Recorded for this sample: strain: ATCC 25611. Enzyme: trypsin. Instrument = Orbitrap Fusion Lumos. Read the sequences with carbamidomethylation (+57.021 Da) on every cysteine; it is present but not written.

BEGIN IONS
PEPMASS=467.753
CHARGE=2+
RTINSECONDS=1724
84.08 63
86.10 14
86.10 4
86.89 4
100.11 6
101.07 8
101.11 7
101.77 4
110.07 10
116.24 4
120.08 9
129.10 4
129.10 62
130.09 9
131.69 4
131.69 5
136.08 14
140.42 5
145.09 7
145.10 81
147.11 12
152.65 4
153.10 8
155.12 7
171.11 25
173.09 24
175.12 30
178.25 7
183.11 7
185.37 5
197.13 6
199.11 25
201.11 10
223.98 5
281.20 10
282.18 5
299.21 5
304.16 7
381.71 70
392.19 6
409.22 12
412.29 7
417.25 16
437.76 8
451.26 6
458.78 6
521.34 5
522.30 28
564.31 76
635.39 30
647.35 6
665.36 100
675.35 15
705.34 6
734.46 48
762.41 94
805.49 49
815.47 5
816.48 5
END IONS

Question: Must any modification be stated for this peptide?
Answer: Negative.

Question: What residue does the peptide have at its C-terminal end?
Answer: Arginine, written R.

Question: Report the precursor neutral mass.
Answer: The m/z less the proton mass (1.00728), all multiplied by 2, is 933.491 Da.

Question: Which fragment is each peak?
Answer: 86.10 = imm(L/I); 120.08 = imm(F); 145.10 = a2+; 171.11 = PT-CO internal; 173.09 = b2+; 175.12 = y1+; 199.11 = PT internal; 304.16 = y2+; 381.71 = y6++; 417.25 = y3+; 564.31 = y4+; 647.35 = y5-H2O+; 665.36 = y5+; 762.41 = y6+

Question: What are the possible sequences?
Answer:
1. TAPTFLER - 0.99

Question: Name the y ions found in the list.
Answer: y1, y2, y3, y4, y5 and y6.

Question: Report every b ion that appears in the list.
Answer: b2.

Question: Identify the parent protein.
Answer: Transcription termination/antitermination protein NusA (nusA, A0A0H5AZ70), residues 209 to 216.